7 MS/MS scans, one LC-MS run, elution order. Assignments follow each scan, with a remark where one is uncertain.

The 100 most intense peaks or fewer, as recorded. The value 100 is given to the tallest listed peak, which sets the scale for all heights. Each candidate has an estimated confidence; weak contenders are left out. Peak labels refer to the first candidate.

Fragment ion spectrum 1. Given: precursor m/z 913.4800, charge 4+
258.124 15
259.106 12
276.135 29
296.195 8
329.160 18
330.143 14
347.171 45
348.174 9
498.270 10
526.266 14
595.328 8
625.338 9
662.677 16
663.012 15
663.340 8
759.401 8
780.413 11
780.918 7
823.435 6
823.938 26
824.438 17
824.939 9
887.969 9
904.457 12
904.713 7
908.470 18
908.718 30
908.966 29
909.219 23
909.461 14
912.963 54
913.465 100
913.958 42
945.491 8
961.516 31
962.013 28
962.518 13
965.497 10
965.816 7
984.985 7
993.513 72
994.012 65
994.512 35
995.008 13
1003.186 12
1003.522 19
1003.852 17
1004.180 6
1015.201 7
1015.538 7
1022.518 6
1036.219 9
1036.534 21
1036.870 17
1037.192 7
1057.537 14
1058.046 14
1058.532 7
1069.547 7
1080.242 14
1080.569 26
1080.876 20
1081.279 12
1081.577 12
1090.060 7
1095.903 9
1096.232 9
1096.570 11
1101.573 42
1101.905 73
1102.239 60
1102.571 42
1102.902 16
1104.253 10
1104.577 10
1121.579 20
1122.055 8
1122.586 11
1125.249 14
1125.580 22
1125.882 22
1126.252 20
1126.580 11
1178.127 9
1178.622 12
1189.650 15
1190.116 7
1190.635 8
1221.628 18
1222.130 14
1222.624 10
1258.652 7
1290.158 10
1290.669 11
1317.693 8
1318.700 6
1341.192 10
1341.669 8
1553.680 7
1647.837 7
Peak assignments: 258.124 [b2-H2O], 259.106 [b2-NH3], 276.135 [b2], 296.195 [internal PVV], 329.160 [b3-H2O], 330.143 [b3-NH3], 347.171 [b3], 348.174 [b3 isotope], 526.266 [b5-NH3], 595.328 [b11-H2O++], 625.338 [b6-NH3], 662.677 [y20+++], 663.012 [y20+++ isotope], 663.340 [y20+++ 2nd isotope], 759.401 [b14-H2O++], 780.413 [y16++], 780.918 [y16++ isotope], 823.435 [b15-H2O++], 823.938 [y17++], 824.438 [y17++ isotope], 824.939 [y17++ 2nd isotope], 887.969 [y18++], 908.470 [p-H2O++++], 908.718 [p-NH3++++], 908.966 [p-NH3++++ isotope], 909.219 [p-NH3++++ 2nd isotope], 961.516 [y20-CH4SO++], 962.013 [y20-CH4SO++ isotope], 962.518 [y20-CH4SO++ 2nd isotope], 965.497 [y28+++], 984.985 [y20-NH3++], 993.513 [y20++], 994.012 [y20++ isotope], 994.512 [y20++ 2nd isotope], 995.008 [y20++ 3rd isotope], 1003.186 [y29+++], 1003.522 [y29+++ isotope], 1003.852 [y29+++ 2nd isotope], 1004.180 [y29+++ 3rd isotope], 1036.219 [y30+++], 1036.534 [b19-H2O++], 1057.537 [y21++], 1058.046 [y21++ isotope], 1101.573 [y32+++], 1101.905 [y32+++ isotope], 1102.239 [y32+++ 2nd isotope], 1102.571 [y32+++ 3rd isotope], 1121.579 [y22++], 1125.249 [y33+++], 1125.580 [y33+++ isotope], 1178.127 [y23++], 1178.622 [y23++ isotope], 1189.650 [b11-H2O], 1190.635 [b11-NH3], 1221.628 [y24++], 1222.130 [y24++ isotope], 1222.624 [y24++ 2nd isotope], 1290.158 [y25++], 1290.669 [y25++ isotope]
Possible sequences:
- QFAPVVLDVTHSLQQPNQSSGVTGGRPALIGTM[+15.9949]AR isolated at M+2 (prob. 99%)
Bonds covered: 14 of 34

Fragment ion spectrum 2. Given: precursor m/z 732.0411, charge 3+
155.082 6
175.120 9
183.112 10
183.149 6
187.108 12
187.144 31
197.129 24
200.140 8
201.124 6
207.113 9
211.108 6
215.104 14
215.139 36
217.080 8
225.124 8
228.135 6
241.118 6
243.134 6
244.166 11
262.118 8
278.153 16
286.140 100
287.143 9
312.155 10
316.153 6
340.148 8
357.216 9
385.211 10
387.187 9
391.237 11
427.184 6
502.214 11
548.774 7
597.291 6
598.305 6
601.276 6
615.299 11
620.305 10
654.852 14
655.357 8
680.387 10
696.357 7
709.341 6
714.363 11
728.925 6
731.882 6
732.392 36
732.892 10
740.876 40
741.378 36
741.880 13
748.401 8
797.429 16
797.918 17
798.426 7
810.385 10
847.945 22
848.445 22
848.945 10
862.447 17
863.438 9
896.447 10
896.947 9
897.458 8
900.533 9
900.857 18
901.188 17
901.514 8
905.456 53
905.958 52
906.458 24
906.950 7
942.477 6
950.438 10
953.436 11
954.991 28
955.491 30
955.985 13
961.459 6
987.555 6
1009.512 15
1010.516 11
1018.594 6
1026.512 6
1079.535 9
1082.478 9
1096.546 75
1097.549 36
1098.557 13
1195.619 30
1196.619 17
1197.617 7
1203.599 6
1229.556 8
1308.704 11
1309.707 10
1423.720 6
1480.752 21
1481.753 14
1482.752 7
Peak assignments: 187.108 [internal VS], 187.144 [internal TL-CO], 197.129 [internal TL-H2O], 215.104 [internal AE[+14.0157]], 215.139 [internal TL], 217.080 [internal DT], 225.124 [internal E[+14.0157]V-H2O], 243.134 [internal E[+14.0157]V], 262.118 [internal FN], 278.153 [y2], 286.140 [b3], 287.143 [b3 isotope], 316.153 [internal VDT], 357.216 [a4], 385.211 [b4], 387.187 [internal DTLG], 391.237 [y3], 548.774 [y9++], 598.305 [y10++], 601.276 [b6], 620.305 [y5], 654.852 [y11++], 655.357 [y11++ isotope], 696.357 [b7-H2O], 714.363 [b7], 740.876 [y13++], 741.378 [y13++ isotope], 741.880 [y13++ 2nd isotope], 748.401 [y6], 797.429 [y14++], 847.945 [y15++], 848.445 [y15++ isotope], 848.945 [y15++ 2nd isotope], 862.447 [y7], 896.447 [y16-H2O++], 896.947 [y16-H2O++ isotope], 905.456 [y16++], 905.958 [y16++ isotope], 906.458 [y16++ 2nd isotope], 954.991 [y17++], 955.491 [y17++ isotope], 955.985 [y17++ 2nd isotope], 1009.512 [y8], 1010.516 [y8 isotope], 1026.512 [y18++], 1079.535 [y9-NH3], 1096.546 [y9], 1097.549 [p++], 1195.619 [y10], 1196.619 [y10 isotope], 1197.617 [y10 2nd isotope], 1308.704 [y11], 1309.707 [y11 isotope], 1423.720 [y12], 1480.752 [y13], 1481.753 [y13 isotope], 1482.752 [y13 2nd isotope]
Possible sequences:
- AAE[+14.0157]VDTLGDLVSFNKNDLMK (prob. 90%)
Bonds covered: 16 of 19

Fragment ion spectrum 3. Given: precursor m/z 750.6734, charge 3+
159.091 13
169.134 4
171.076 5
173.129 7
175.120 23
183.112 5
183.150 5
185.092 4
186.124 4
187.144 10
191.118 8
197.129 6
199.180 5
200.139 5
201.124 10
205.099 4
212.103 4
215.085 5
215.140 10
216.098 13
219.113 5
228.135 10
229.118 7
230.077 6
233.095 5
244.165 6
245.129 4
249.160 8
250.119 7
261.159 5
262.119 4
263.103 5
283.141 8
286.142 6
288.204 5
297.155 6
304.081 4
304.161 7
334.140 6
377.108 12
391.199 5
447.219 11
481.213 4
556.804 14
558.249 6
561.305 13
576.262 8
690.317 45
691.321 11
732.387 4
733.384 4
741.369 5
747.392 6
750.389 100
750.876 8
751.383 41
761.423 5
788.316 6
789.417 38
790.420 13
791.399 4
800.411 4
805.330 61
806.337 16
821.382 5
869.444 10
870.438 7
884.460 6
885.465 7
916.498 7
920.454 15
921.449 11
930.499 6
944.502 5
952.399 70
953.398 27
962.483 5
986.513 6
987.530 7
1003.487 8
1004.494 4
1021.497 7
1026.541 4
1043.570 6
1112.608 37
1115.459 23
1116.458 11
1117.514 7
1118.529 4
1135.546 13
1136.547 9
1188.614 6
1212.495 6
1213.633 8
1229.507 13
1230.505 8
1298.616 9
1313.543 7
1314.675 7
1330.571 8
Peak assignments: 175.120 [y1], 201.124 [internal VE-CO], 205.099 [internal MT-CO], 215.085 [internal MT-H2O], 216.098 [internal TN], 229.118 [internal VE], 230.077 [internal DN], 233.095 [internal MT], 263.103 [internal FD], 286.142 [internal DAV], 304.161 [y2], 334.140 [internal FDA], 391.199 [b3], 447.219 [y3], 558.249 [y4-H2O], 561.305 [b5], 576.262 [y4], 690.317 [y5], 691.321 [y5 isotope], 761.423 [a7], 788.316 [y6-NH3], 789.417 [b7], 790.420 [b7 isotope], 805.330 [y6], 806.337 [y6 isotope], 920.454 [b8], 921.449 [b8 isotope], 952.399 [y7], 953.398 [y7 isotope], 1003.487 [b9-H2O], 1004.494 [b9-H2O isotope], 1021.497 [b9], 1115.459 [y8], 1116.458 [y8 isotope], 1135.546 [b10], 1136.547 [b10 isotope], 1212.495 [y9-NH3], 1229.507 [y9], 1230.505 [y9 isotope], 1298.616 [b11], 1313.543 [y10-NH3], 1330.571 [y10]
Possible sequences:
- KFDAVEVMTNYFDNEE[+14.0157]ER (prob. 80%)
- KFDAVEVMTNYFDNEEE[+14.0157]R (prob. 10%)
- something unlisted (prob. 10%)

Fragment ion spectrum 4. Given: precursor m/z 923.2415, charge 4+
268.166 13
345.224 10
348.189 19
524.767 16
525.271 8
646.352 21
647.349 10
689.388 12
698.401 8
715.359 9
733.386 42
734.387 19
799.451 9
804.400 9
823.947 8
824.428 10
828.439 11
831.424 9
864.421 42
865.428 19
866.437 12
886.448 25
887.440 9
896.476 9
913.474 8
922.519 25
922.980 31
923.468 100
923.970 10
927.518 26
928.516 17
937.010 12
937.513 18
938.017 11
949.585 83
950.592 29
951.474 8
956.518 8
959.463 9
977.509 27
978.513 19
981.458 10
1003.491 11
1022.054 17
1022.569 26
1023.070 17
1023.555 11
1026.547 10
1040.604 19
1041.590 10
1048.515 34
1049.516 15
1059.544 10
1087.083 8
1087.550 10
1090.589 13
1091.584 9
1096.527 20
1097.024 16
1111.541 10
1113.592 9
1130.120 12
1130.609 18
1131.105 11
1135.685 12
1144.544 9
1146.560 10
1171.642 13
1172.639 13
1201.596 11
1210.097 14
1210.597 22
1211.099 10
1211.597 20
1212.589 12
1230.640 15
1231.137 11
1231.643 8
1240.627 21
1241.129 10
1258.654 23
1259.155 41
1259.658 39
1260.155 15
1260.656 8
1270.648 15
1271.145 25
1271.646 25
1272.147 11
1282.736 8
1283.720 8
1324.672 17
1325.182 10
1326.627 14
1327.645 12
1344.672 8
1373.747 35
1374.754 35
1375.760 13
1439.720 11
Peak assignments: 348.189 [y4], 646.352 [y7], 698.401 [b6], 715.359 [y8-H2O], 733.386 [y8], 734.387 [y8 isotope], 799.451 [b7], 864.421 [y9], 865.428 [y9 isotope], 866.437 [y9 2nd isotope], 922.980 [p++++], 927.518 [b8], 928.516 [b8 isotope], 937.010 [y19++], 937.513 [y19++ isotope], 938.017 [y19++ 2nd isotope], 977.509 [y10], 978.513 [y10 isotope], 1022.054 [y21++], 1022.569 [b9-H2O], 1023.555 [b9-NH3], 1040.604 [b9], 1090.589 [y11], 1091.584 [y11 isotope], 1130.120 [y23++], 1171.642 [y12-H2O], 1172.639 [y12-NH3], 1258.654 [y13-H2O], 1259.658 [y13-H2O isotope], 1260.656 [y13-H2O 2nd isotope], 1373.747 [y14], 1374.754 [y14 isotope], 1375.760 [y14 2nd isotope]
Possible sequences:
- IVKDELTQLM[+15.9949]GGESEGINLSGKPSVILMSGLQGSGK isolated at M+1 (prob. 95%)
Bonds covered: 14 of 35

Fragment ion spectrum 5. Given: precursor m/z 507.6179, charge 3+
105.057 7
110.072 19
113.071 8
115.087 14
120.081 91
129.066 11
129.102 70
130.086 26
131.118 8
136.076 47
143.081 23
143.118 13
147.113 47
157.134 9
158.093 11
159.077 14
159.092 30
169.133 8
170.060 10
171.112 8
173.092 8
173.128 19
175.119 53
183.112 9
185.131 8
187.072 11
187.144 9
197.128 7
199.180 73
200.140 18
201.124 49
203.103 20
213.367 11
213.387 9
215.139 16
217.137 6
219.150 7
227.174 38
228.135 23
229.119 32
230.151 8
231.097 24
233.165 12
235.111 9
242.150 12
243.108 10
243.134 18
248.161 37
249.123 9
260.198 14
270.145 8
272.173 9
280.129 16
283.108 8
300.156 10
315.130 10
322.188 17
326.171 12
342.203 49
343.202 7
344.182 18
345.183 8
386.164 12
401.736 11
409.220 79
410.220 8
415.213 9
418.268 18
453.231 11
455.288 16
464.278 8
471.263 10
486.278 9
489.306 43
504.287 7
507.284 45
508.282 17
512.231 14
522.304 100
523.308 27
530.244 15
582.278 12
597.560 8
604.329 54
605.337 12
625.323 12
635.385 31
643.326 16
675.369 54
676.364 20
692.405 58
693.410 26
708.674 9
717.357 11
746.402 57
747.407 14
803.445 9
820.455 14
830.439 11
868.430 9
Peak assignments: 120.081 [imm F], 158.093 [y1-NH3], 175.119 [y1], 199.180 [a2], 227.174 [b2], 322.188 [y2], 342.203 [b3], 401.736 [y7-H2O++], 409.220 [y3], 410.220 [y3 isotope], 455.288 [b4], 504.287 [y4-H2O], 507.284 [p+++], 522.304 [y4], 523.308 [y4 isotope], 635.385 [y5], 692.405 [y6], 693.410 [y6 isotope], 803.445 [y7-NH3], 820.455 [y7], 868.430 [b8-NH3]
Possible sequences:
- LLDLMNQGLISFR isolated at M+1 (prob. 98%)
Bonds covered: 10 of 12

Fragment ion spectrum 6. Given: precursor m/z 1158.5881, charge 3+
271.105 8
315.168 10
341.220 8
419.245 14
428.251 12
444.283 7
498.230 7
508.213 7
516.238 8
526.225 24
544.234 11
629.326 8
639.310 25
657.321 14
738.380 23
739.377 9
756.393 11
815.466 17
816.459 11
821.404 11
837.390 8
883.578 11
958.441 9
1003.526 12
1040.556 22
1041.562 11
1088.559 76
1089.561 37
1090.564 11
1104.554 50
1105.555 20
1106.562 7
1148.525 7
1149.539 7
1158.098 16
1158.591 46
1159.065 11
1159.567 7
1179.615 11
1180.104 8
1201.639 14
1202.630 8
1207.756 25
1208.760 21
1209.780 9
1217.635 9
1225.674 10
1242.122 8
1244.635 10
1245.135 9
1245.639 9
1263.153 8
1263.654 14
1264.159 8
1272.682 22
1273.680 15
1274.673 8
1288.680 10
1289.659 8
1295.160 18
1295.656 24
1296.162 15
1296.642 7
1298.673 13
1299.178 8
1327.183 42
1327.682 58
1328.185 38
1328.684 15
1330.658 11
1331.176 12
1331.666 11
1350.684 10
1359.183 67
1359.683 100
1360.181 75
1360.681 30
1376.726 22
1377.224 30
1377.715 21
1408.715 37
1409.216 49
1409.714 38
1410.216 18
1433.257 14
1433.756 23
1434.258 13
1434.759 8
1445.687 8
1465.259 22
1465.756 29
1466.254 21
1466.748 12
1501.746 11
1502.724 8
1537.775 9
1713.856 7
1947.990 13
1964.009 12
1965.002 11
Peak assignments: 341.220 [internal GGLL], 419.245 [y3], 516.238 [a7], 526.225 [b7-H2O], 544.234 [b7], 629.326 [a8], 639.310 [b8-H2O], 657.321 [b8], 738.380 [b9-H2O], 739.377 [b9-H2O isotope], 756.393 [b9], 837.390 [y7], 1040.556 [y10-CH4SO], 1041.562 [y10-CH4SO isotope], 1104.554 [y10], 1105.555 [y10 isotope], 1106.562 [y10 2nd isotope], 1217.635 [y11], 1244.635 [y22++], 1245.135 [y22++ isotope], 1245.639 [y22++ 2nd isotope], 1263.153 [y23-CH4SO++], 1263.654 [y23-CH4SO++ isotope], 1264.159 [y23-CH4SO++ 2nd isotope], 1288.680 [y12], 1295.160 [y23++], 1295.656 [y23++ isotope], 1296.162 [y23++ 2nd isotope], 1298.673 [y24-CH4SO++], 1299.178 [y24-CH4SO++ isotope], 1327.183 [y25-CH4SO++], 1327.682 [y25-CH4SO++ isotope], 1328.185 [y25-CH4SO++ 2nd isotope], 1328.684 [y25-CH4SO++ 3rd isotope], 1330.658 [y24++], 1350.684 [y25-NH3++], 1359.183 [y25++], 1359.683 [y25++ isotope], 1360.181 [y25++ 2nd isotope], 1360.681 [y25++ 3rd isotope], 1376.726 [y26-CH4SO++], 1377.224 [y26-CH4SO++ isotope], 1377.715 [y26-CH4SO++ 2nd isotope], 1408.715 [y26++], 1409.216 [y26++ isotope], 1409.714 [y26++ 2nd isotope], 1410.216 [y26++ 3rd isotope], 1433.257 [y27-CH4SO++], 1433.756 [y27-CH4SO++ isotope], 1434.258 [y27-CH4SO++ 2nd isotope], 1434.759 [y27-CH4SO++ 3rd isotope], 1465.259 [y27++], 1465.756 [y27++ isotope], 1466.254 [y27++ 2nd isotope], 1466.748 [y27++ 3rd isotope], 1501.746 [b16], 1713.856 [b18]
Possible sequences:
- GGSN[+0.9840]GGLLVGATMTQRPDLMQVALPAVGVM[+15.9949]DMLR isolated at M+1 (prob. 90%)
Bonds covered: 13 of 33

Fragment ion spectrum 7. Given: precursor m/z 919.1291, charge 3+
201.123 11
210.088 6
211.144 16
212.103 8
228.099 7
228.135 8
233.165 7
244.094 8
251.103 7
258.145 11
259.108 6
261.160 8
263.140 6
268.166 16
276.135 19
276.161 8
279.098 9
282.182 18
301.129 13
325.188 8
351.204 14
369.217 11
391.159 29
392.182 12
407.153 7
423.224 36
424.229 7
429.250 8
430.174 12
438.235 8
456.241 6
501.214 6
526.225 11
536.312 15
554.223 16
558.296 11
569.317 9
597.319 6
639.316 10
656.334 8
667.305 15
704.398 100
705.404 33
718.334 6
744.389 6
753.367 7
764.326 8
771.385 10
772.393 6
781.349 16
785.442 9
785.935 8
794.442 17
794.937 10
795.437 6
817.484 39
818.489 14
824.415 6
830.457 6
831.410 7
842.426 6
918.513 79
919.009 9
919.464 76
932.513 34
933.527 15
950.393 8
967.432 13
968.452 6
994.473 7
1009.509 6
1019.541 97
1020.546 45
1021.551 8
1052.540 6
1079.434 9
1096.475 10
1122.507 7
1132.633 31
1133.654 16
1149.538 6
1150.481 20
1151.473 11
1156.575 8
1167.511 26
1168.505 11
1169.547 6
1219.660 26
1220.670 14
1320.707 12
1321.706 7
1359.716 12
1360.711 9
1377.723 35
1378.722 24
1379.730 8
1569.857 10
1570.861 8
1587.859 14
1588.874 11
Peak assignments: 201.123 [internal SL], 211.144 [internal PI], 228.135 [internal IN], 233.165 [internal LF-CO], 244.094 [internal QD], 251.103 [internal DY-CO], 258.145 [y2-H2O], 259.108 [b2-NH3], 261.160 [internal LF], 268.166 [internal PIG], 276.135 [b2], 276.161 [y2], 279.098 [internal DY], 282.182 [internal API], 301.129 [internal NW], 391.159 [b3], 392.182 [internal DYI], 423.224 [y3], 424.229 [y3 isotope], 429.250 [internal PALF], 430.174 [internal NWE], 536.312 [y4], 554.223 [b4], 558.296 [y10-NH3++], 639.316 [a5], 667.305 [b5], 704.398 [y6], 705.404 [y6 isotope], 764.326 [b6-NH3], 781.349 [b6], 785.442 [y15-H2O++], 794.442 [y15++], 794.937 [y15++ isotope], 795.437 [y15++ 2nd isotope], 817.484 [y7], 818.489 [y7 isotope], 932.513 [y8], 950.393 [b7-NH3], 967.432 [b7], 1019.541 [y9], 1020.546 [y9 isotope], 1021.551 [y9 2nd isotope], 1079.434 [b8-NH3], 1096.475 [b8], 1132.633 [y10], 1150.481 [b9-NH3], 1167.511 [b9], 1168.505 [b9 isotope], 1219.660 [y11], 1220.670 [y11 isotope], 1320.707 [y12], 1321.706 [y12 isotope], 1359.716 [y13-H2O], 1360.711 [y13-H2O isotope], 1377.723 [y13], 1378.722 [y13 isotope], 1379.730 [y13 2nd isotope], 1569.857 [y15-H2O], 1570.861 [y15-H2O isotope], 1587.859 [y15], 1588.874 [y15 isotope]
Possible sequences:
- FQDYINWEAPIGTSLSDLPALFEK isolated at M+1 (prob. 99%)
Bonds covered: 19 of 23

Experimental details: Organism of origin: Maribacter sp. MAR_2009_72. Conditions of this sample: strain: MAR_2009_72 (DSM 29384); material: cells; medium: HaHa_100V with 0.3 g/L casamino acids; treatment: galactose; dose: 2 g/L; time: harvest at OD600 0.25. Enzyme used for proteolysis: trypsin. Instrument = Q Exactive HF; fragmentation = HCD.